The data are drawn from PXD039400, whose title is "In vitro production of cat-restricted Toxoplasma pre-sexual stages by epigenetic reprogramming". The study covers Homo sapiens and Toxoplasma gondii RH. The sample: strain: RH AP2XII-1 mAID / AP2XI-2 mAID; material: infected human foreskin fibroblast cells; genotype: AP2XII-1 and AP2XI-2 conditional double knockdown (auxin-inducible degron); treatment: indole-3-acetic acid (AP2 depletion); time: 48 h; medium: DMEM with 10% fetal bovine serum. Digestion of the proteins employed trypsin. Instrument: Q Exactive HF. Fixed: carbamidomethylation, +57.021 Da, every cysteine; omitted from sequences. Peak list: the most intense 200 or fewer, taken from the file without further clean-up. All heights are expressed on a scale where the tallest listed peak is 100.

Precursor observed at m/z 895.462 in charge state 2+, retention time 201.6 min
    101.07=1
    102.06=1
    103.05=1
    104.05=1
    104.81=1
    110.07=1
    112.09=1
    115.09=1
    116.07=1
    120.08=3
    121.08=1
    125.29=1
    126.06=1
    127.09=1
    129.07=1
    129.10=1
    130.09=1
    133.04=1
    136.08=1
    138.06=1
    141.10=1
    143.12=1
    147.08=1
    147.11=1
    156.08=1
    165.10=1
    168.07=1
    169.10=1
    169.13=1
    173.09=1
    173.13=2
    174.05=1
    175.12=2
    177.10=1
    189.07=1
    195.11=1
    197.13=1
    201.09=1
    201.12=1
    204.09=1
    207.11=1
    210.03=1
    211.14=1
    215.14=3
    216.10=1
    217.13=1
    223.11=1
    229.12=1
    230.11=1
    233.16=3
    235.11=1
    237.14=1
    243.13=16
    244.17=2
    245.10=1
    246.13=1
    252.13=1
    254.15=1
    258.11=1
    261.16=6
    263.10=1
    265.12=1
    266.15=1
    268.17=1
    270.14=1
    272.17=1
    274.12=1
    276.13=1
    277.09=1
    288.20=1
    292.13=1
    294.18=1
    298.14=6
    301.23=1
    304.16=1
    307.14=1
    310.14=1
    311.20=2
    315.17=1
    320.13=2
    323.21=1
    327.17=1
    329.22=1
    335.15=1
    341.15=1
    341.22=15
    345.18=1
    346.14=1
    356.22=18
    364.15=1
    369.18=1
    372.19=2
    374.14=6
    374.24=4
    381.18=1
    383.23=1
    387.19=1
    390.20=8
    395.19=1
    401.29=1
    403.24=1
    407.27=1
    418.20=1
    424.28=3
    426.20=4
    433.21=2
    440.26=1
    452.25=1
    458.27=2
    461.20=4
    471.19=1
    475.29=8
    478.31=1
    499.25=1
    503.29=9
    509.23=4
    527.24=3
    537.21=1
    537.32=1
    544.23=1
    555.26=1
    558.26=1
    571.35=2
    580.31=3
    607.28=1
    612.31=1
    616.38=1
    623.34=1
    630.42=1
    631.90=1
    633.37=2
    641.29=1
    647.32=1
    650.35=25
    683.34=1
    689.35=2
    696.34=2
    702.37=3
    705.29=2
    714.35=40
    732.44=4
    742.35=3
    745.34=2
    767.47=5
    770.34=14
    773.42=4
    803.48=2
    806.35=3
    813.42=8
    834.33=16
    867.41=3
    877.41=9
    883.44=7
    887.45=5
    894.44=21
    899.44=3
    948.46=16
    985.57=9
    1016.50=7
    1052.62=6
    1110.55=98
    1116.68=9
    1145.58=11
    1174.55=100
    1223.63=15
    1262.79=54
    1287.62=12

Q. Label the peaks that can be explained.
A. immonium E = 102.06; immonium M = 104.05; immonium F = 120.08; immonium F 13C = 121.08; y1-H2O = 129.10; y1-NH3 = 130.09; immonium Y = 136.08; y1 = 147.11; a2 = 215.14; b2 = 243.13; y2 = 244.17; int PEA = 298.14; y3-H2O = 323.21; y3 = 341.22; int EAY-H2O = 346.14; b3 = 356.22; int EAY = 364.15; int ELF-H2O = 372.19; int PM(+15.99)E = 374.14; int LFL = 374.24; int ELF = 390.20; y4-H2O = 452.25; int PM(+15.99)EP = 471.19; a4 = 475.29; b4 = 503.29; y6-CH4SO = 650.35; y6-H2O = 696.34; y6 = 714.35; y7-CH4SO = 813.42; y7 = 877.41; y8 = 948.46; y10-CH4SO = 1110.55; y10 = 1174.55; y11-CH4SO = 1223.63

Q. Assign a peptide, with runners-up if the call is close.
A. LELFLPEAYPM(+15.99)EPPK
Posterior probability: 99%

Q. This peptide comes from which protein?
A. Ubiquitin-conjugating enzyme E2, putative (BN1205_041140, B9Q3D0, Toxoplasma gondii), residues 53 to 67.